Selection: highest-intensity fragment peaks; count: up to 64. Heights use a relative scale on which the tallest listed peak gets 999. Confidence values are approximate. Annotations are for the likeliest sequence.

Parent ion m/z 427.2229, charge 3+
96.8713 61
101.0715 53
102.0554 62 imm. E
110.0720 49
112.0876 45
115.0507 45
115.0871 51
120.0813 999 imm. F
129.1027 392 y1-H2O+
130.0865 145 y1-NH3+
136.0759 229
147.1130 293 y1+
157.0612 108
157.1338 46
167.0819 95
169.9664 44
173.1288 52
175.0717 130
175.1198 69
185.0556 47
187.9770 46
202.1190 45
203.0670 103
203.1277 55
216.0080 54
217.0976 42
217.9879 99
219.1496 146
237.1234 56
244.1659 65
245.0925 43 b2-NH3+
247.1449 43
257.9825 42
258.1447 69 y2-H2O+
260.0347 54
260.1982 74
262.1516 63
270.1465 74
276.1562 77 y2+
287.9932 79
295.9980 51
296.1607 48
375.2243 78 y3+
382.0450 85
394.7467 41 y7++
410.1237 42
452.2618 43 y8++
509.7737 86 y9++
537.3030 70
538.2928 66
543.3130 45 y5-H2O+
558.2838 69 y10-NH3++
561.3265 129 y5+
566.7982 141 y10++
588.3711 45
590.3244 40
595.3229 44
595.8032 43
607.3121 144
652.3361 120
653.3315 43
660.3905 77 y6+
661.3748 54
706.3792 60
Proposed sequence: FNDDKVSVVEK (confidence 0.99)
Explained intensity: 46% | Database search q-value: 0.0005 | Protein: Ubiquitin carboxyl-terminal hydrolase 6 (UBP6, P43593)

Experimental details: The material is from Saccharomyces cerevisiae. Recorded for this sample: treatment: anti-FLAG pull-down (bait Xrn1-FLAG); extract: SDS-PAGE in-gel tryptic digest. The digesting enzyme was trypsin. Note that the data were acquired on Q Exactive with HCD fragmentation.